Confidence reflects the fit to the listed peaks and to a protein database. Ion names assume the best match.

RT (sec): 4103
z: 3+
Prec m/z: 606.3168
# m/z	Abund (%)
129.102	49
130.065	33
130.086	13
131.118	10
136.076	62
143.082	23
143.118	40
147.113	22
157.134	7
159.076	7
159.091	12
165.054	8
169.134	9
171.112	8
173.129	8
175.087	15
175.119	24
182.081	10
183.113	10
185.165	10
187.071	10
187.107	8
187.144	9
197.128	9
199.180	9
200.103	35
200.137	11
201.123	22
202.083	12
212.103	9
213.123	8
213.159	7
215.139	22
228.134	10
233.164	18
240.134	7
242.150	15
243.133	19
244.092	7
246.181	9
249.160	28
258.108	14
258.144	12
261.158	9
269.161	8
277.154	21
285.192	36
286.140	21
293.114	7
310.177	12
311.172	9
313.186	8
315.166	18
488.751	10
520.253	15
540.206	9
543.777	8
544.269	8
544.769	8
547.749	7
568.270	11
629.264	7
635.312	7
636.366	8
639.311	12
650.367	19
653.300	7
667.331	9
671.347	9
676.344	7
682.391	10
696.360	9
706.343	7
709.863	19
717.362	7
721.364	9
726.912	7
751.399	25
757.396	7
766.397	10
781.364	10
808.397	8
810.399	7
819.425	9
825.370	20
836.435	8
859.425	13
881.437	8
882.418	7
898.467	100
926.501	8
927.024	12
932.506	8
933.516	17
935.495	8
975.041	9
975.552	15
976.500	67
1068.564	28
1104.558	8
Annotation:
y1: 175.119
y5: 671.347
y8: 976.500
y8²⁺: 488.751
y9: 1104.558
y12²⁺: 709.863
y13²⁺: 766.397
b3: 286.140
y9-H2O²⁺: 543.777
y9-NH3²⁺: 544.269
y13-H2O²⁺: 757.396
b7-NH3: 696.360
a3: 258.144
immonium Y: 136.076
y9-NH3²⁺+i: 544.769
Call: DGIISNLQPAHSYFVR
Chance of being right: 0.90
Could also be: none close
Modifications: none | Formula: C82H125N23O24 | Mass error: +1.0 ppm | Intensity explained: 19% | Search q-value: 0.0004 | Observed mass: 1815.929 Da
Apparently also in the isolation window: AAGIFDNYIVK, charge 2, m/z 605.83; its peaks: b2 143.082, y1 147.113, b3 200.103, y2 246.181, b4 313.186, y6 751.399, y7 898.467

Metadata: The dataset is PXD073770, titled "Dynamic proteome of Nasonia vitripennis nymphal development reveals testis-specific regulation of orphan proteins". The biological material was derived from Nasonia vitripennis. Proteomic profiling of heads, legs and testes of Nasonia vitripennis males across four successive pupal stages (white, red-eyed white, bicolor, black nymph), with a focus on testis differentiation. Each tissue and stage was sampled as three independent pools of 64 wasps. Enzymatic digestion was performed using trypsin. Acquisition instrument: Q Exactive HF.